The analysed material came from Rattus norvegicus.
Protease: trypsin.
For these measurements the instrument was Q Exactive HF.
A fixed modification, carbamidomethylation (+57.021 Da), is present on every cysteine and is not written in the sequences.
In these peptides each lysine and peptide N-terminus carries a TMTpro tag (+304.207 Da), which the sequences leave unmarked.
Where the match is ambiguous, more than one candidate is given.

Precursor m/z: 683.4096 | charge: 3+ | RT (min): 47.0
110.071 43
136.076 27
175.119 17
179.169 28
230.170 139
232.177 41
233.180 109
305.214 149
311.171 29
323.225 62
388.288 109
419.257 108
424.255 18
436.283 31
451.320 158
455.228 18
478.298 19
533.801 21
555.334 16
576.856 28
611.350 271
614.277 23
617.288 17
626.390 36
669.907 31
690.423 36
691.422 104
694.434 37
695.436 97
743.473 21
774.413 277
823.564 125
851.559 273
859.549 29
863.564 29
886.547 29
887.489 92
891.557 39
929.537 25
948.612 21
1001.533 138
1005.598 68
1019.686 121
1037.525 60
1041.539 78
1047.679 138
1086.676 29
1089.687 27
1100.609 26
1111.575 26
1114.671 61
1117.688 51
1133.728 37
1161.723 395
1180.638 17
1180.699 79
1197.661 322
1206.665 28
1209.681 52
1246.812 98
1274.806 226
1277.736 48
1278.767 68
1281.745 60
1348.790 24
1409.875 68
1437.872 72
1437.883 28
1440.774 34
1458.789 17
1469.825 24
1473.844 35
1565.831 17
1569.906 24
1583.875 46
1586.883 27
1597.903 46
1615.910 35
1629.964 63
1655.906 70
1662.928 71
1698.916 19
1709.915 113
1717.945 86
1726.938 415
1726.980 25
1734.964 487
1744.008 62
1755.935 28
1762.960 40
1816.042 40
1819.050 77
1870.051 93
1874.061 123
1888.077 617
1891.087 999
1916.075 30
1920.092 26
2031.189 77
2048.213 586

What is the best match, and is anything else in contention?
NKPVNLYCK
Confidence: confident
Other candidates: -

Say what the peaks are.
  136.076 imm Y
  305.214 whole tag
  311.171 int(PVN)
  419.257 b1
  424.255 int(PVNL)
  451.320 y1
  611.350 y2
  743.473 int(KPVN)
  774.413 y3
  823.564 a2
  851.559 b2
  887.489 y4
  948.612 b3
  1001.533 y5
  1019.686 a4
  1047.679 b4
  1100.609 y6
  1133.728 a5
  1161.723 b5
  1180.638 y7-NH3
  1197.661 y7
  1246.812 a6
  1274.806 b6
  1409.875 a7
  1437.872 b7
  1569.906 a8
  1597.903 b8
  1629.964 y8
  2048.213 prec

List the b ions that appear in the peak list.
b1, b2, b3, b4, b5, b6, b7 and b8.

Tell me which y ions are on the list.
y1, y2, y3, y4, y5, y6, y7 and y8.

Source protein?
Netrin receptor UNC5C (Unc5c, Q761X5), residues 76 to 84.

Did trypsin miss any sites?
No.